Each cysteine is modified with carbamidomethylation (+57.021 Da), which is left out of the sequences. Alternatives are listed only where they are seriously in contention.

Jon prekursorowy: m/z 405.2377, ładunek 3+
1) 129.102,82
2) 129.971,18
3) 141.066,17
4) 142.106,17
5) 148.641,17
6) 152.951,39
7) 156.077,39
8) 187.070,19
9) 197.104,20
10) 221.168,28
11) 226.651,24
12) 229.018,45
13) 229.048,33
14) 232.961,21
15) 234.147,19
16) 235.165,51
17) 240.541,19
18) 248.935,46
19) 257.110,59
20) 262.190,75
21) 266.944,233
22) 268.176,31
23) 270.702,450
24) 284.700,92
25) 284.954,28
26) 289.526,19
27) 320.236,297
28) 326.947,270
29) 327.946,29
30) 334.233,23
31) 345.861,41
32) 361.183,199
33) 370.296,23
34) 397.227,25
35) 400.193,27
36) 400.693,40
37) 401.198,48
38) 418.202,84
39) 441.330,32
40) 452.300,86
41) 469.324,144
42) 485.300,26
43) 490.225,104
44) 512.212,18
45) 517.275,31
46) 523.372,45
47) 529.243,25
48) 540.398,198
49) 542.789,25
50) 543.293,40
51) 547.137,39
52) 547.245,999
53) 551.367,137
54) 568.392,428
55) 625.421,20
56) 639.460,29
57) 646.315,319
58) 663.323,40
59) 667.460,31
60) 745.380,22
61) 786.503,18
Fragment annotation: 361.183 y3, 490.225 y4, 547.245 y5, 646.315 y6, 745.380 y7, 469.324 b4, 235.165 b4++, 568.392 b5, 284.700 b5++, 667.460 b6, 334.233 b6++, 268.176 b2-NH3, 452.300 b4-NH3, 226.651 b4-NH3++, 551.367 b5-NH3, 370.296 a3, 441.330 a4, 540.398 a5, 187.070 GE internal, 400.193 GEGR internal
Plausible peptides:
  KRIAVVGEGRE (99%)
Modifications: none
Chemical formula: C51H92N18O16
Precursor error: -2.1 ppm
Share of listed intensity explained: 54%
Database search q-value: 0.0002
Organism: Homo sapiens
Neutral mass: 1212.691 Da

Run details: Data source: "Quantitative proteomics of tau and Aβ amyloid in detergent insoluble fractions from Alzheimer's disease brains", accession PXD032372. The biological source of the sample is Homo sapiens. Conditions of this sample: material: frontal cortex; clinical group: Alzheimer's disease. The digest was prepared with Lys-N. MS instrument: Orbitrap Eclipse | fragmentation: HCD.